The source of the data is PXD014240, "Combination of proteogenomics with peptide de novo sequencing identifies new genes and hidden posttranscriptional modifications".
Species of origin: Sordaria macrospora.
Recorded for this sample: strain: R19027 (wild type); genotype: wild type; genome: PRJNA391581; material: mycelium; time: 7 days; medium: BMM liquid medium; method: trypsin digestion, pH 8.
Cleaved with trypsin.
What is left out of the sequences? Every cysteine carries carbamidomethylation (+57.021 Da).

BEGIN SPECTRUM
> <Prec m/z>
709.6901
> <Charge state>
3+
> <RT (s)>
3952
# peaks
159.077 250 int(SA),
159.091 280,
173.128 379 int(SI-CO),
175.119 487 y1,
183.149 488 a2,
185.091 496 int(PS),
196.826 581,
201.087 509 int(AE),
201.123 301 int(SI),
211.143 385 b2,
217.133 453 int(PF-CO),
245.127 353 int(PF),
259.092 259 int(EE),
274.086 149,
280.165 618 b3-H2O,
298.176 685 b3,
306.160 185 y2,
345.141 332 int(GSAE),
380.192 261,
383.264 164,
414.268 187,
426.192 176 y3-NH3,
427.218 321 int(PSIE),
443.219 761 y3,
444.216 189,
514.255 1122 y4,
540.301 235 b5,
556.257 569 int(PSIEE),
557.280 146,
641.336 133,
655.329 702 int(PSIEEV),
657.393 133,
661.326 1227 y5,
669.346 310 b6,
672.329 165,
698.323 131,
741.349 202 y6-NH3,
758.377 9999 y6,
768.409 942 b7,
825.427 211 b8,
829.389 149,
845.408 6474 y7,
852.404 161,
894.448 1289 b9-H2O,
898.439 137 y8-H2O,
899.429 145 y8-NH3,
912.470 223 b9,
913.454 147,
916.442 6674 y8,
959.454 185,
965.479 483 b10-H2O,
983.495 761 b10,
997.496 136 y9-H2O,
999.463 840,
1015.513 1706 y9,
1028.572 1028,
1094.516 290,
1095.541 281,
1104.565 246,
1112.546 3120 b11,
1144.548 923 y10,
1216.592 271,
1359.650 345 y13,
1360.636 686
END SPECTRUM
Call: LPSIEEVGSAEVASPFAHMR (99%)
Formula: C93H147N25O30S; Mass error: +0.9 ppm; Intensity explained: 87%; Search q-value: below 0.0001; Protein match: Mannose-1-phosphate guanyltransferase (SMACR_07787, A0A8S8ZMK7); Protein positions: 421-440; Organism: Sordaria macrospora; Measured neutral mass: 2126.048 Da; Order not fixed by the main ion series: L1-P2, I4-E5